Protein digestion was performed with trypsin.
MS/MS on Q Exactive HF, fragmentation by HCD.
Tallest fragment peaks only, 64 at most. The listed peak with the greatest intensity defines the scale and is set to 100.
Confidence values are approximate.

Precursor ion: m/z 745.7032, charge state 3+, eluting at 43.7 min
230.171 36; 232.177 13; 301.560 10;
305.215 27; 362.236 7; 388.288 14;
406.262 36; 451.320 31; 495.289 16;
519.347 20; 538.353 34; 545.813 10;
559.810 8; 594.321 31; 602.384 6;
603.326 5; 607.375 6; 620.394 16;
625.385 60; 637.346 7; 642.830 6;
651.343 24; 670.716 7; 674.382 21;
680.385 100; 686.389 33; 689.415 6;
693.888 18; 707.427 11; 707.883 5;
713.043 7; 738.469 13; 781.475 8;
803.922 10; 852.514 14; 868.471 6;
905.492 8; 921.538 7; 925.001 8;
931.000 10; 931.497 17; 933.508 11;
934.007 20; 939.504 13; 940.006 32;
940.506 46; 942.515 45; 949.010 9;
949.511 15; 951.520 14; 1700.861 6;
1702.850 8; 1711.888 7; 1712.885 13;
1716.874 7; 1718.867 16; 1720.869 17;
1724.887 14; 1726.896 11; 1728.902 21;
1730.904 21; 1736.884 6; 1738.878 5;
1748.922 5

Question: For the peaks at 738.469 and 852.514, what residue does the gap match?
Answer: It works out to 114.045, which fits asparagine (N) (residue mass 114.043).

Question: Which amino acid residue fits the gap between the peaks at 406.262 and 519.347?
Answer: A residue mass of 113.084, that of leucine or isoleucine (L/I), matches the observed gap of 113.085.

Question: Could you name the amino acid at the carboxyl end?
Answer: Lysine [K].

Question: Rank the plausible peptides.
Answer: [+304.2071]-TLTSGS[+79.9663]RES[+79.9663]NISSK[+304.2071], strong

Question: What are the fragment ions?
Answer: whole tag at 305.215; b1 at 406.262; y1 at 451.320; b7-H3PO4++ at 495.289; b2 at 519.347; y2 at 538.353; b8-H3PO4++ at 559.810; b3-H2O at 602.384; y3-H2O at 607.375; b3 at 620.394; y3 at 625.385; b4-H2O at 689.415; b4 at 707.427; prec-H3PO4+++ at 713.043; y4 at 738.469; y5 at 852.514; y6-H3PO4 at 921.538